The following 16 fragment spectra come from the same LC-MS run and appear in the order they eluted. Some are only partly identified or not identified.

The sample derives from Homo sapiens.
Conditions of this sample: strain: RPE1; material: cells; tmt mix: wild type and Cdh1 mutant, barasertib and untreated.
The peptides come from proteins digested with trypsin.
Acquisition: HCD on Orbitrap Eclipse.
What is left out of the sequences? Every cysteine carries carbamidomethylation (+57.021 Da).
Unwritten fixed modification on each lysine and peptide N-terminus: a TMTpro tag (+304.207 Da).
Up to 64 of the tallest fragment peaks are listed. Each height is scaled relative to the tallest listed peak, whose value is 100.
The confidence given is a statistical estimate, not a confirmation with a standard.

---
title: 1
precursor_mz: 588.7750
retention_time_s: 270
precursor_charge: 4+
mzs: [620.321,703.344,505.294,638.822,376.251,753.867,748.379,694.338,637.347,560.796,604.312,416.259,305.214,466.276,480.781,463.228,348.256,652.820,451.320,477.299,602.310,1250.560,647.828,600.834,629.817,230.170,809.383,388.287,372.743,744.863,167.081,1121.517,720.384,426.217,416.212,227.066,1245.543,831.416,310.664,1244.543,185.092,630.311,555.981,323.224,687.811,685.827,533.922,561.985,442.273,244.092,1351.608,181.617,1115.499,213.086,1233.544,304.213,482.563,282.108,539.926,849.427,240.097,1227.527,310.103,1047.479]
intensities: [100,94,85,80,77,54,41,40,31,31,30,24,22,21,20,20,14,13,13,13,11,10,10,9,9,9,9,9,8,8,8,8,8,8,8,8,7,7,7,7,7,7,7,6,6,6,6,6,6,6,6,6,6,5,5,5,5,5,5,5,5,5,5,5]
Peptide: AEDQTES(ph)SCESHRK
Confidence: 90%
Other possibilities: AEDQTESS(ph)CESHRK, probability 5%
The site of the modification is ambiguous.
Modified residues: phosphorylation on S7
Calculated monoisotopic mass: 2351.0710 Da
Protein: Multiple myeloma tumor-associated protein 2 (MMTAG2, Q9BU76)
Location: 171-184
Organism: Homo sapiens
Order taken from the database: none
Matched peaks for the leading candidate: 244.092 internal-DQ; 304.213 y2^2; 305.214 cleaved tag; 348.256 a1; 372.743 y3^2; 376.251 b1; 416.259 y4^2; 451.320 y1; 477.299 a2; 480.781 y5^2; 505.294 b2; 560.796 y6^2; 602.310 b3-18; 604.312 y7^2; 620.321 b3; 638.822 y8-98^2; 687.811 y8^2; 703.344 y9-98^2; 720.384 a4; 748.379 b4; 753.867 y10-98^2; 831.416 b5-18; 849.427 b5

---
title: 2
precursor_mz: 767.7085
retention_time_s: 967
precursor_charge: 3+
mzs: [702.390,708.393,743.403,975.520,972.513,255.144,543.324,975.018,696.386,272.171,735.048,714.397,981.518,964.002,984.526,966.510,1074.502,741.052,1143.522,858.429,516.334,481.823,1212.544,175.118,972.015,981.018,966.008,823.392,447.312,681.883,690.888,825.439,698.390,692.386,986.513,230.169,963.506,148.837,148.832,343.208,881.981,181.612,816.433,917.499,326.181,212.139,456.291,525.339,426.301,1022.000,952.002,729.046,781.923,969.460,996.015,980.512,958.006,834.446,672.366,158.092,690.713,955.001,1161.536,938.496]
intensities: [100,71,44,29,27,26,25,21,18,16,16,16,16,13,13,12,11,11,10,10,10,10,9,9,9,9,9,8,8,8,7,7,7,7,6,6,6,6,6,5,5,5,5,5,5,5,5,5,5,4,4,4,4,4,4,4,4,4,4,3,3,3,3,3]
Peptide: KRS(ph)SS(ph)EDAESLAPR
Confidence: 60%
Other possibilities: KRS(ph)S(ph)SEDAESLAPR, probability 35%
The site of the modification is ambiguous.
Protein: La-related protein 7 (LARP7, Q4G0J3)
Location: 296-309
Organism: Homo sapiens
Matched peaks for the leading candidate: 158.092 y1-17; 175.118 y1; 255.144 y2-17; 272.171 y2; 326.181 y3-17; 343.208 y3; 447.312 b2^2; 456.291 y4; 481.823 b3-98^2; 525.339 b4-98^2; 543.324 y5; 672.366 y6; 735.048 precursor-98^3; 743.403 y7; 858.429 y8; 969.460 y9-18; 1143.522 y11-98

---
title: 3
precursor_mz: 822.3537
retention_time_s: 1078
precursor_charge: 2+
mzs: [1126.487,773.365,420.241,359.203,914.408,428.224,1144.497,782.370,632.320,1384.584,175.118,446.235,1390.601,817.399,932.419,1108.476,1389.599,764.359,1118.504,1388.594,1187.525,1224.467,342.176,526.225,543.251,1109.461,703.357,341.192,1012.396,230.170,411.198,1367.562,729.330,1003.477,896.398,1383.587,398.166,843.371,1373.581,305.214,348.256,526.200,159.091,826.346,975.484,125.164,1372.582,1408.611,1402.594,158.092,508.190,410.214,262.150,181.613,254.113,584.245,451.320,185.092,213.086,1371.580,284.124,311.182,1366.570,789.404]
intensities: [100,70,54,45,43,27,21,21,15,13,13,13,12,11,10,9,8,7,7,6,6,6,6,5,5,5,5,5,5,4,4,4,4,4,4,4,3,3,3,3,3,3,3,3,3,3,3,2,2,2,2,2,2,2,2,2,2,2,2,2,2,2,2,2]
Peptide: DPDANWDS(ph)PSR
Confidence: 99%
Other possibilities: none in contention
Modified residues: phosphorylation on S8
Calculated monoisotopic mass: 1642.6949 Da
Protein: AF4/FMR2 family member 4 (AFF4, Q9UHB7)
Location: 215-225
Organism: Homo sapiens
Order taken from the database: P2-D3
Matched peaks: 158.092 y1-17; 159.091 imm. W; 175.118 y1; 185.092 internal-PS; 213.086 internal-PD; 262.150 y2; 284.124 internal-PDA; 305.214 cleaved tag; 341.192 y3-18; 342.176 y3-17; 359.203 y3; 398.166 internal-PDAN; 420.241 b1; 428.224 y4-98; 508.190 y4-18; 526.200 y4; 543.251 y5-98; 584.245 internal-PDANW; 632.320 b3; 703.357 b4; 729.330 y6-98; 773.365 precursor-98^2; 789.404 a5; 817.399 b5; 843.371 y7-98; 914.408 y8-98; 975.484 a6; 1003.477 b6; 1118.504 b7; 1126.487 y10-98; 1187.525 b8-98; 1224.467 y10

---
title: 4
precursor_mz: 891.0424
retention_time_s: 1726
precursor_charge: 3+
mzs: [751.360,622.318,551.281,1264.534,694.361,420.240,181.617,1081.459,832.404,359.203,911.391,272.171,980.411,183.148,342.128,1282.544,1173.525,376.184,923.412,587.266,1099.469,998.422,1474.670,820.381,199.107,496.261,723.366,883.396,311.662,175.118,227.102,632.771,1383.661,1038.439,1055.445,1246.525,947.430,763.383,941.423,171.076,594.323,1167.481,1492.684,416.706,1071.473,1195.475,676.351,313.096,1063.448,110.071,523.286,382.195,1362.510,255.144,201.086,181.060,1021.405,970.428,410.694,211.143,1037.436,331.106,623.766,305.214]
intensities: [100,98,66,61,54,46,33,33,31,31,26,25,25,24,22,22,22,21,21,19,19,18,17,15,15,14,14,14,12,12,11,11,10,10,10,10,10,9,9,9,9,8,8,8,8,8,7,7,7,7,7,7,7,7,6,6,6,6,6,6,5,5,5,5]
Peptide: DMAECSTPLPEDCS(ph)PTHSPR
Confidence: 99%
Other possibilities: none in contention
Modified residues: phosphorylation on S14
Calculated monoisotopic mass: 2670.1086 Da
Protein: A-kinase anchor protein 13 (AKAP13, Q12802)
Location: 2385-2404
Organism: Homo sapiens
Order taken from the database: P8-L9, P10-S14, P15-T16
Matched peaks: 110.071 imm. H; 175.118 y1; 183.148 internal-PL-28; 199.107 internal-TP; 201.086 internal-AE; 211.143 internal-PL; 227.102 internal-PE; 255.144 y2-17; 272.171 y2; 305.214 cleaved tag; 342.128 internal-PED; 359.203 y3; 382.195 y7-98^2; 420.240 b1; 496.261 y4; 523.286 a2; 551.281 b2; 594.323 a3; 622.318 b3; 632.771 y11-98^2; 676.351 y6-18; 694.361 y6; 723.366 a4; 751.360 b4; 763.383 y7-98; 883.396 a5; 911.391 b5; 923.412 y8-98; 970.428 a6; 980.411 b6-18; 998.422 b6; 1038.439 y9-98; 1071.473 a7; 1081.459 b7-18; 1099.469 b7; 1167.481 y10-98; 1264.534 y11-98; 1362.510 y11; 1474.670 y13-98

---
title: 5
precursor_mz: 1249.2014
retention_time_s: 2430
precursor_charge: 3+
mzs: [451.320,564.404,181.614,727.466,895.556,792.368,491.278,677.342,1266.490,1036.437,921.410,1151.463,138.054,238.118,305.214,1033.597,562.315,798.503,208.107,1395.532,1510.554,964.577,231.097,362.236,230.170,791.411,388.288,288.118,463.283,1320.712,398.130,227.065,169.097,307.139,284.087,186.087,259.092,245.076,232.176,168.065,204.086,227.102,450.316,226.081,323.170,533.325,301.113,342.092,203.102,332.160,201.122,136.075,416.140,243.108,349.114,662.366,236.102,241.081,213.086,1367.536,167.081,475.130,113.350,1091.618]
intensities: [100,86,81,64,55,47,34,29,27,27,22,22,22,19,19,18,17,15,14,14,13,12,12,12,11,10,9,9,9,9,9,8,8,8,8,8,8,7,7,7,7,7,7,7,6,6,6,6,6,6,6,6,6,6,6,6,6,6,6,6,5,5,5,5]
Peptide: GEADDEDDDEDGQDNQGTVTEGSS(ph)PAYLK
Confidence: 95%
Other possibilities: none in contention
Modified residues: phosphorylation on S24
Calculated monoisotopic mass: 3744.5933 Da
Protein: Protein polybromo-1 (PBRM1, Q86U86)
Location: 155-183
Organism: Homo sapiens
Order taken from the database: G12-S24
Matched peaks: 136.075 imm. Y; 169.097 internal-PA; 186.087 internal-GQ; 201.122 internal-TV; 203.102 internal-TE-28; 213.086 internal-TE-18; 227.065 internal-DE-18; 231.097 internal-TE; 243.108 internal-NQ; 245.076 internal-DE; 288.118 internal-TEG; 301.113 internal-DGQ; 305.214 cleaved tag; 332.160 internal-PAY; 362.236 b1; 416.140 internal-DGQD; 451.320 y1; 463.283 a2; 475.130 internal-DDED; 491.278 b2; 562.315 b3; 564.404 y2; 677.342 b4; 727.466 y3; 792.368 b5; 798.503 y4; 895.556 y5; 921.410 b6; 964.577 y6-98; 1036.437 b7; 1151.463 b8; 1266.490 b9; 1367.536 a10; 1395.532 b10; 1510.554 b11

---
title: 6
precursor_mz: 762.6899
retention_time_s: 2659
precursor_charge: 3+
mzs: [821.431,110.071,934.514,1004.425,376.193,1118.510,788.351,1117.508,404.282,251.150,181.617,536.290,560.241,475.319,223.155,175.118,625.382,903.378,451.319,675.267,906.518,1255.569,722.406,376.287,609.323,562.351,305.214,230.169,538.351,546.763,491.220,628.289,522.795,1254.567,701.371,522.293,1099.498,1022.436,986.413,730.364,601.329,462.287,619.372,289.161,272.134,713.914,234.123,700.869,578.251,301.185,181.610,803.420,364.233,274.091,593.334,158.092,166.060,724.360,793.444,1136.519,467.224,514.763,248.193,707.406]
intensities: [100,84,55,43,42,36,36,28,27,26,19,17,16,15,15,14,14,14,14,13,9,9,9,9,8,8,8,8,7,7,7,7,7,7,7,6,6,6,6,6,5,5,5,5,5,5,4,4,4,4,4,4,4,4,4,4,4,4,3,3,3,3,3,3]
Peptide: VASGSDLHLTDIDS(ph)DSNR
Confidence: 99%
Other possibilities: none in contention
Modified residues: phosphorylation on S14
Calculated monoisotopic mass: 2285.0497 Da
Protein: Unconventional myosin-XVIIIa (MYO18A, Q92614)
Location: 70-87
Organism: Homo sapiens
Order taken from the database: S5-D6, L9-D11, I12-S14
Matched peaks: 110.071 imm. H; 158.092 y1-17; 175.118 y1; 223.155 internal-LH-28; 251.150 internal-LH; 272.134 y2-17; 289.161 y2; 305.214 cleaved tag; 364.233 internal-LHL; 376.193 y3; 376.287 a1; 404.282 b1; 467.224 internal-HLTD; 475.319 b2; 491.220 y4; 536.290 b8^2; 560.241 y5-98; 562.351 b3; 619.372 b4; 675.267 y6-98; 700.869 b11^2; 701.371 b11^2 13C; 788.351 y7-98; 803.420 b6-18; 821.431 b6; 903.378 y8-98; 906.518 a7; 934.514 b7; 1004.425 y9-98; 1117.508 y10-98; 1118.510 y10-98 13C; 1254.567 y11-98; 1255.569 y11-98 13C

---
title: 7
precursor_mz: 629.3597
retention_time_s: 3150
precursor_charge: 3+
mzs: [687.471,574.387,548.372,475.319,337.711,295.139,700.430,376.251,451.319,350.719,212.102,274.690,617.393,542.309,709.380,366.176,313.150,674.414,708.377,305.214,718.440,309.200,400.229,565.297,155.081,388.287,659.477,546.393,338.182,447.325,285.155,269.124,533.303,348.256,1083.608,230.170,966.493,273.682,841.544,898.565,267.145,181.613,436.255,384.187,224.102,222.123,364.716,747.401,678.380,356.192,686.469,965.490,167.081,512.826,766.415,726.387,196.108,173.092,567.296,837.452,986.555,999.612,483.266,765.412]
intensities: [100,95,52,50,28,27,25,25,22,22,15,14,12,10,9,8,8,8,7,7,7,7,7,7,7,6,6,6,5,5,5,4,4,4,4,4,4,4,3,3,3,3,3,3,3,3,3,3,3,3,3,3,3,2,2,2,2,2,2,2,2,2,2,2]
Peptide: AVVLPGGTATS(ph)PK
Confidence: 98%
Other possibilities: none in contention
Modified residues: phosphorylation on S11
Calculated monoisotopic mass: 1885.0571 Da
Protein: Zinc finger protein 687 (ZNF687, Q8N1G0)
Location: 423-435
Organism: Homo sapiens
Order taken from the database: P5-G6, A9-S11
Matched peaks: 155.081 internal-PG; 173.092 internal-TA; 212.102 internal-PGG; 274.690 y2^2; 305.214 cleaved tag; 309.200 y3-98^2; 313.150 internal-PGGT; 348.256 a1; 376.251 b1; 384.187 internal-PGGTA; 447.325 a2; 451.319 y1; 475.319 b2; 546.393 a3; 548.372 y2; 574.387 b3; 617.393 y3-98; 659.477 a4; 687.471 b4; 718.440 y4-98; 747.401 y12-17^2; 841.544 b6; 898.565 b7; 999.612 b8

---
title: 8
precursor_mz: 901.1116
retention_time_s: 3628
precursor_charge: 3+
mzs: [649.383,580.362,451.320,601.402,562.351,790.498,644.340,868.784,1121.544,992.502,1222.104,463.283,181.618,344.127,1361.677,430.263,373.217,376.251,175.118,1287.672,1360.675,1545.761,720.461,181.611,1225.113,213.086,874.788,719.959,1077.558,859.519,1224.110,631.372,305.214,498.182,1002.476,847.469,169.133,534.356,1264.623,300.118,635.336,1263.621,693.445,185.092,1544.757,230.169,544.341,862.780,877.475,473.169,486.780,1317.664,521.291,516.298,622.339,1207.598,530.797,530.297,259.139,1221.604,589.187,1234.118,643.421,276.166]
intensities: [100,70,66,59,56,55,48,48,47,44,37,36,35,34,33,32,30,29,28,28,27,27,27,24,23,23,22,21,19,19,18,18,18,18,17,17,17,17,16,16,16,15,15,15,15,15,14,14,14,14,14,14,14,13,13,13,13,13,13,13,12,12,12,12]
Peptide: SRQS(ph)LNSPSPGETEMDLLVTR
Confidence: 75%
Other possibilities: S(ph)RQSLNSPSPGETEMDLLVTR, probability 20%
The site of the modification is ambiguous.
Protein: UPF0606 protein KIAA1549L (KIAA1549L, Q6ZVL6)
Location: 1473-1493
Organism: Homo sapiens
Matched peaks for the leading candidate: 175.118 y1; 259.139 y2-17; 276.166 y2; 305.214 cleaved tag; 373.217 b4-98^2; 486.780 b6-98^2; 530.297 b7-98^2; 530.797 b7-98^2 13C; 601.402 y5; 622.339 b9-98^2; 847.469 y7; 1077.558 y9; 1263.621 y11; 1264.623 y11 13C; 1360.675 y12; 1361.677 y12 13C; 1544.757 y14; 1545.761 y14 13C

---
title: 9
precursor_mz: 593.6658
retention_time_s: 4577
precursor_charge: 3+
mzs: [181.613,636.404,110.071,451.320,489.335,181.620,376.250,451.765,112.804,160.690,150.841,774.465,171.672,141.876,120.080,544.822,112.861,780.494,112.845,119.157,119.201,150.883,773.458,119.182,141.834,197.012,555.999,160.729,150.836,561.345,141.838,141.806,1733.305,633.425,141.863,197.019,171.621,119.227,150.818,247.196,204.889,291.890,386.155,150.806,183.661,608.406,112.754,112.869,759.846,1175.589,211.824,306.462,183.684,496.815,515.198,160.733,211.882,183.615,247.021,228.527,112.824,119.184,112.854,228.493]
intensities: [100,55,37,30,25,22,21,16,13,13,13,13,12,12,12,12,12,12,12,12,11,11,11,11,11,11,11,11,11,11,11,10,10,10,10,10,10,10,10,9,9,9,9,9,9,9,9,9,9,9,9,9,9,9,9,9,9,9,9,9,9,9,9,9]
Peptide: ALFHQFS(ph)LK
Confidence: 99%
Other possibilities: none in contention
Modified residues: phosphorylation on S7
Calculated monoisotopic mass: 1777.9777 Da
Protein: Rap guanine nucleotide exchange factor 5 (RAPGEF5, Q92565)
Location: 219-227
Organism: Homo sapiens
Order taken from the database: Q5-L8
Matched peaks: 110.071 imm. H; 120.080 imm. F; 376.250 b1; 451.320 y1; 489.335 b2; 608.406 a3; 633.425 y3-98; 636.404 b3; 773.458 b4; 780.494 y4-98

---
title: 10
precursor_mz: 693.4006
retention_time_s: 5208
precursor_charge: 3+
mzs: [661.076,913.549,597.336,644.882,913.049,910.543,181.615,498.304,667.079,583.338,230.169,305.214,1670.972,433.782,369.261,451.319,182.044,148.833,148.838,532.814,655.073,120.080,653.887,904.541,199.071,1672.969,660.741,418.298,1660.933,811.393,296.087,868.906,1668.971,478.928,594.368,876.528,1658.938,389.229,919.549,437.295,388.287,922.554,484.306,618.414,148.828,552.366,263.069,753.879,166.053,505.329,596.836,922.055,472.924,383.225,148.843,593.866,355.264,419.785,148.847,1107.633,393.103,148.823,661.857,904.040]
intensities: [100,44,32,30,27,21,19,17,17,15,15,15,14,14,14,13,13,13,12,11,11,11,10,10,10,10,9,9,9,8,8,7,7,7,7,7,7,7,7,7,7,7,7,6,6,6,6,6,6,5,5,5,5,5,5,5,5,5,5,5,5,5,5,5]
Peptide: ISIVRPFS(ph)IETK
Confidence: 90%
Other possibilities: none in contention
Modified residues: phosphorylation on S8
Calculated monoisotopic mass: 2077.1834 Da
Protein: Transforming acidic coiled-coil-containing protein 1 (TACC1, O75410)
Location: 146-157
Organism: Homo sapiens
Order taken from the database: V4-R5, P6-E10
Matched peaks: 120.080 imm. F; 305.214 cleaved tag; 418.298 b1; 437.295 b5^2; 451.319 y1; 505.329 b2; 552.366 y2; 593.866 b8-98^2; 594.368 b8-98^2 13C; 618.414 b3; 660.741 precursor-98^3; 1107.633 y7-98

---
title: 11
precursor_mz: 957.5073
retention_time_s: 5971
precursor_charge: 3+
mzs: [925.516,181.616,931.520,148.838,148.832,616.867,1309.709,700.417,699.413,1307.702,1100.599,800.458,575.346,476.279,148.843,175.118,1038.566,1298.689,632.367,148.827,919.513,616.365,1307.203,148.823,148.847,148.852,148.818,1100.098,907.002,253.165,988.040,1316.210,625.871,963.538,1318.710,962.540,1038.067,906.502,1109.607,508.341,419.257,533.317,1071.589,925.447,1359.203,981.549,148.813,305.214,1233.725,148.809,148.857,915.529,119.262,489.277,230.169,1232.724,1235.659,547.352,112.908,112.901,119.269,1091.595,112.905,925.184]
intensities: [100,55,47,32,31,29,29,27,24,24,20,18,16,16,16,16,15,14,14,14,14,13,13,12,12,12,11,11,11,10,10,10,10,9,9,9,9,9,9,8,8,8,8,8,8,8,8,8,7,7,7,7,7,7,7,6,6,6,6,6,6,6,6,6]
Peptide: NGVGPAPSLSELDLRPPS(ph)PINLSR
Confidence: 85%
Other possibilities: none in contention
Modified residues: phosphorylation on S18
Calculated monoisotopic mass: 2869.5024 Da
Protein: Proline-rich transmembrane protein 3 (PRRT3, Q5FWE3)
Location: 791-814
Organism: Homo sapiens
Order taken from the database: P5-A6, P7-S18, P19-I20, N21-S23
Matched peaks: 175.118 y1; 305.214 cleaved tag; 419.257 b1; 476.279 b2; 489.277 y4; 547.352 a3; 575.346 b3; 616.365 y11-98^2; 632.367 b4; 699.413 y6; 800.458 b6; 962.540 y9-98; 963.538 y9-98 13C

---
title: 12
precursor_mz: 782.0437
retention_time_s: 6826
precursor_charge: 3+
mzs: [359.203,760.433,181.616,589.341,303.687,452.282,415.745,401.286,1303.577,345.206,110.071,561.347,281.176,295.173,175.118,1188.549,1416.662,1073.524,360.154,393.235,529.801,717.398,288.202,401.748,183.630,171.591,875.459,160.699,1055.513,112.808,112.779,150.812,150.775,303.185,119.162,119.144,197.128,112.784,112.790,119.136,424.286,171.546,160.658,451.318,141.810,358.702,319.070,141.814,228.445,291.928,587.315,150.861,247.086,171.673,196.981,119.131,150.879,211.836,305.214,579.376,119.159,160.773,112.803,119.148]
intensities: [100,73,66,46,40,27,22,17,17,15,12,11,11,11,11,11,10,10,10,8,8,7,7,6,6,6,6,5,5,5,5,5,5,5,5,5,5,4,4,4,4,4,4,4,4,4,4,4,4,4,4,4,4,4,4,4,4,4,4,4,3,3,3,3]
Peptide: FHQLLDDES(ph)DPFDILR
Confidence: 99%
Other possibilities: none in contention
Modified residues: phosphorylation on S9
Calculated monoisotopic mass: 2343.1109 Da
Protein: Intracellular hyaluronan-binding protein 4 (HABP4, Q5JVS0)
Location: 28-43
Organism: Homo sapiens
Order taken from the database: L5-D6, E8-S9, P11-D13
Matched peaks: 110.071 imm. H; 175.118 y1; 288.202 y2; 295.173 b2^2; 305.214 cleaved tag; 359.203 b3^2; 360.154 internal-DPF; 401.286 y3; 415.745 b4^2; 424.286 a1; 452.282 b1; 529.801 b6^2; 561.347 a2; 587.315 b7^2; 589.341 b2; 717.398 b3; 760.433 y6; 875.459 y7; 1073.524 y9-98; 1188.549 y10-98; 1303.577 y11-98; 1416.662 y12-98

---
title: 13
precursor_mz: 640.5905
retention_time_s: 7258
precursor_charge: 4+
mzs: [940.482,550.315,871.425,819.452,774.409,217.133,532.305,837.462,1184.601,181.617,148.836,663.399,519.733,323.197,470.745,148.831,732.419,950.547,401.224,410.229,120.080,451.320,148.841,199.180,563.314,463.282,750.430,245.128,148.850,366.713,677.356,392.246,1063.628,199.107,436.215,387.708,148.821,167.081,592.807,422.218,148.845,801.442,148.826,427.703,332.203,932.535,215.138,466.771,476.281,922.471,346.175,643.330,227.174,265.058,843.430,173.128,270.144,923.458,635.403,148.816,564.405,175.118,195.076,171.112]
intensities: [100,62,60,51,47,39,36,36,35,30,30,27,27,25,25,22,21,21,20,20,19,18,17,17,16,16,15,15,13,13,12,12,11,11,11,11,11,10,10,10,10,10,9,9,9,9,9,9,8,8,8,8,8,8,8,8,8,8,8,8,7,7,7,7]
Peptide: SASLSSLLITPFPS(ph)PNSSLTR
Confidence: 99%
Other possibilities: none in contention
Modified residues: phosphorylation on S14
Calculated monoisotopic mass: 2558.3318 Da
Protein: Folliculin-interacting protein 1 (FNIP1, Q8TF40)
Location: 259-279
Organism: Homo sapiens
Order taken from the database: I9-F12, P13-S14, S18-T20
Matched peaks: 120.080 imm. F; 171.112 internal-TP-28; 175.118 y1; 199.107 internal-TP; 199.180 internal-LL-28; 215.138 internal-IT; 217.133 internal-PF-28; 227.174 internal-LL; 245.128 internal-PF; 265.058 internal-PS(ph); 346.175 internal-TPF; 387.708 y7^2; 392.246 b1; 422.218 y8-98^2; 463.282 b2; 470.745 y9-98^2; 476.281 y4; 519.733 y9^2; 532.305 b3-18; 550.315 b3; 563.314 y5; 592.807 y11-98^2; 635.403 a4; 643.330 y12-98^2; 663.399 b4; 677.356 y6; 732.419 b5-18; 750.430 b5; 774.409 y7; 819.452 b6-18; 837.462 b6; 843.430 y8-98; 932.535 b7-18; 940.482 y9-98; 950.547 b7; 1063.628 b8; 1184.601 y11-98

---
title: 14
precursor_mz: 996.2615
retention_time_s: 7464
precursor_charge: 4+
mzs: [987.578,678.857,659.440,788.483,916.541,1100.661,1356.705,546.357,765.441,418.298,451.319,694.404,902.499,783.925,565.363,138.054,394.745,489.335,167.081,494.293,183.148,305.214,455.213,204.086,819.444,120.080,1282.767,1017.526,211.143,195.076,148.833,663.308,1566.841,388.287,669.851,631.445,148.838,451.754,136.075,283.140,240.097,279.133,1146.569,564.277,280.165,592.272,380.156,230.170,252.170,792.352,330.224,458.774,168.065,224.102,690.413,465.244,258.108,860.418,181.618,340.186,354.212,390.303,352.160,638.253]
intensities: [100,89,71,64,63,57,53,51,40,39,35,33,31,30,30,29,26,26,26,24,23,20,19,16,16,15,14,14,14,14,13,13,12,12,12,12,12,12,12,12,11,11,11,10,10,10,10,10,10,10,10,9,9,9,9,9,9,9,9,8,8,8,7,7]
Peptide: LAGLEQAILS(ph)PGQNSGNYFAPIPLEDHAENK
Confidence: 95%
Other possibilities: none in contention
Modified residues: phosphorylation on S10
Calculated monoisotopic mass: 3981.0170 Da
Protein: Eukaryotic translation initiation factor 4E transporter (EIF4ENIF1, Q9NRA8)
Location: 365-395
Organism: Homo sapiens
Order taken from the database: L9-F19, P21-I22, P23-L24
Matched peaks: 120.080 imm. F; 136.075 imm. Y; 183.148 internal-PI-28; 211.143 internal-PI; 240.097 internal-EQ-18; 258.108 internal-EQ; 283.140 internal-PGQ; 305.214 cleaved tag; 340.186 internal-PLE; 390.303 a1; 418.298 b1; 451.319 y1; 451.754 y5^2; 455.213 internal-PLED; 489.335 b2; 546.357 b3; 565.363 y2; 592.272 internal-PLEDH; 631.445 a4; 659.440 b4; 663.308 internal-PLEDHA; 669.851 y9-18^2; 678.857 y9^2; 694.404 y3; 765.441 y4; 783.925 y11^2; 788.483 b5; 819.444 y12^2; 902.499 y5; 916.541 b6; 987.578 b7; 1017.526 y6; 1100.661 b8; 1146.569 y7; 1282.767 b10-98; 1356.705 y9; 1566.841 y11

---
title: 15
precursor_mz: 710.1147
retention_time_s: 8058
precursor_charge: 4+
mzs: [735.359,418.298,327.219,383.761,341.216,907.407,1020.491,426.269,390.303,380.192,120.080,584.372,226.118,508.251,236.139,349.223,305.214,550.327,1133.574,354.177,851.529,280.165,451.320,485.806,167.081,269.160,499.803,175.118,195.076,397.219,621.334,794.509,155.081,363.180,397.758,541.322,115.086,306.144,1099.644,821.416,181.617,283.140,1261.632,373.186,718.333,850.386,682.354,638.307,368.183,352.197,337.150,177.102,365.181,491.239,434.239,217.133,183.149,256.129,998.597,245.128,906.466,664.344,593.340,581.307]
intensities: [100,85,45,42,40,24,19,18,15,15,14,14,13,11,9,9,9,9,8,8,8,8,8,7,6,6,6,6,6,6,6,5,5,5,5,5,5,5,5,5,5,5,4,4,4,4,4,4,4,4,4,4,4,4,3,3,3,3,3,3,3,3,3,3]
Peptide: IPS(ph)PIGFTPGPQQLLGDPFQGMR
Confidence: 99%
Other possibilities: none in contention
Modified residues: phosphorylation on S3
Calculated monoisotopic mass: 2836.4308 Da
Protein: Eukaryotic translation initiation factor 4E transporter (EIF4ENIF1, Q9NRA8)
Location: 585-607
Organism: Homo sapiens
Order taken from the database: P2-S3, P4-Q12, G21-M22
Matched peaks: 120.080 imm. F; 155.081 internal-PG; 175.118 y1; 217.133 internal-PF-28; 226.118 internal-PQ; 245.128 internal-PF; 256.129 internal-TPG; 283.140 internal-GPQ; 305.214 cleaved tag; 306.144 internal-GFT; 354.177 internal-PQQ; 363.180 y3; 368.183 y6^2; 373.186 internal-PFQ; 380.192 internal-PGPQ; 390.303 a1; 418.298 b1; 491.239 y4; 508.251 internal-PGPQQ; 584.372 b3-98; 621.334 internal-PGPQQL; 638.307 y5; 664.344 b3-18; 682.354 b3; 718.333 y6-17; 735.359 y6; 794.509 b5-98; 850.386 y7; 851.529 b6-98; 907.407 y8; 998.597 b7-98; 1020.491 y9; 1099.644 b8-98; 1133.574 y10; 1261.632 y11

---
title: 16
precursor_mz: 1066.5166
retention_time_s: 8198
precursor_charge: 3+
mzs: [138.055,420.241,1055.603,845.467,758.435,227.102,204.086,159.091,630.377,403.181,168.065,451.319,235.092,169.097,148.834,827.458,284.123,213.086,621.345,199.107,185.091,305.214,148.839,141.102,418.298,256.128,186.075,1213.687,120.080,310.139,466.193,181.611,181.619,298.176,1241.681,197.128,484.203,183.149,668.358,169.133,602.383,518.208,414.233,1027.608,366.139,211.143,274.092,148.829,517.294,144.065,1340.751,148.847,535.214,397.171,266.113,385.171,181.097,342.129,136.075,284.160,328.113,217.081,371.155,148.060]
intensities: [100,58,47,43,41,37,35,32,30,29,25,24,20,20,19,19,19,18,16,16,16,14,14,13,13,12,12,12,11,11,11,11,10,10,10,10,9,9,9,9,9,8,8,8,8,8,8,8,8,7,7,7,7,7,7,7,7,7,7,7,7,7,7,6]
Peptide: DPLQSPLWVTLGSSS(ph)PTESLTVDPASE
Confidence: 40%
Other possibilities: DPLQSPLWVTLGSSSPTES(ph)LTVDPASE, probability 10%; DPLQSPLWVT(ph)LGSSSPTESLTVDPASE, probability 10%; DPLQSPLWVTLGSS(ph)SPTESLTVDPASE, probability 10%
The site of the modification is ambiguous.
Matched peaks for the leading candidate: 148.060 y1; 159.091 imm. W; 217.081 y2-18; 235.092 y2; 256.128 internal-PAS; 284.123 internal-DPA; 298.176 internal-SPL; 305.214 cleaved tag; 371.155 internal-DPAS; 385.171 y4-18; 403.181 y4; 420.241 b1; 517.294 b2; 518.208 y5; 602.383 a3; 630.377 b3; 758.435 b4; 827.458 b5-18; 845.467 b5; 1027.608 a7; 1055.603 b7; 1213.687 a8; 1241.681 b8; 1340.751 b9